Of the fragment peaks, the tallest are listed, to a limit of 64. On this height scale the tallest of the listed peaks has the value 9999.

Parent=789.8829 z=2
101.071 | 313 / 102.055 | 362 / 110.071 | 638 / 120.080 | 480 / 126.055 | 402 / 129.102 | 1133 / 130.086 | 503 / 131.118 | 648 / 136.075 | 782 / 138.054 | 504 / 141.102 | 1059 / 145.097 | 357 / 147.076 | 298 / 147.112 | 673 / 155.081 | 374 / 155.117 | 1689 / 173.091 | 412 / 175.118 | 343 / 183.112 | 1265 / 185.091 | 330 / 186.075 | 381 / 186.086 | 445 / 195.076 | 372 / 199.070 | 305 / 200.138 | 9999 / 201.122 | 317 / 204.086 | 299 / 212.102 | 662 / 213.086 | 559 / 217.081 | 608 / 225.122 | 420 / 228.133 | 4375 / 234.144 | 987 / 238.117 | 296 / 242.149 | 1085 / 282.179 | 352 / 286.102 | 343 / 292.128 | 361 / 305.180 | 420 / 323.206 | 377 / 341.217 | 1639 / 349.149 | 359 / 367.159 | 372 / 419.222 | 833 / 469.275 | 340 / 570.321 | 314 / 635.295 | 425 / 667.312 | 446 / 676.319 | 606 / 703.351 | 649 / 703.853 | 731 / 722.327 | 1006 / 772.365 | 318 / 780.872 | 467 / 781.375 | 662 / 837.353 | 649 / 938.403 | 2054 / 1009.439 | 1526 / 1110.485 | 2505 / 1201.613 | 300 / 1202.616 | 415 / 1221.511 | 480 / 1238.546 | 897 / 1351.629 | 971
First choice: NILQTATDSSENASK (99%)
Formula: C63H107N19O28
Cleavages seen: 12 of 14
Species: Brugia malayi
Residues the ladder does not order: N1-I2, S10-E11
Assigned peaks: 200.138 a2+ | 228.133 b2+ | 1110.485 y11+ | 938.403 y9+ | 341.217 b3+ | 1009.439 y10+ | 129.102 y1-H2O+ | 242.149 internal-LQ | 722.327 y7+ | 234.144 y2+ | 1351.629 y13+ | 1238.546 y12+ | 419.222 y4+ | 147.112 y1+ | 781.375 precursor-H2O++ 13C | 837.353 y8+ | 217.081 internal-TD | 676.319 y13++ | 130.086 y1-NH3+ | 1221.511 y12-NH3+ | 780.872 precursor-H2O++ | 667.312 y13-H2O++ | 186.086 internal-NA | 635.295 y6+ | 305.180 y3+ | 173.091 internal-TA | 323.206 b3-H2O+ | 155.081 internal-TA-H2O | 102.055 E immonium | 145.097 internal-TA-CO | 469.275 b4+ | 570.321 b5+ | 101.071 Q immonium | 199.070 internal-TD-H2O

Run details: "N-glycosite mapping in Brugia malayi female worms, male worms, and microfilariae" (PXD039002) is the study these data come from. The analysed material came from Brugia malayi. Experimental condition: material: microfilariae; time: microfilariae; treatment: PNGase F deglycosylation in 18O water; extract: total tryptic peptides (no enrichment). Digestion was done with trypsin. Instrument: Q Exactive (fragmentation by HCD).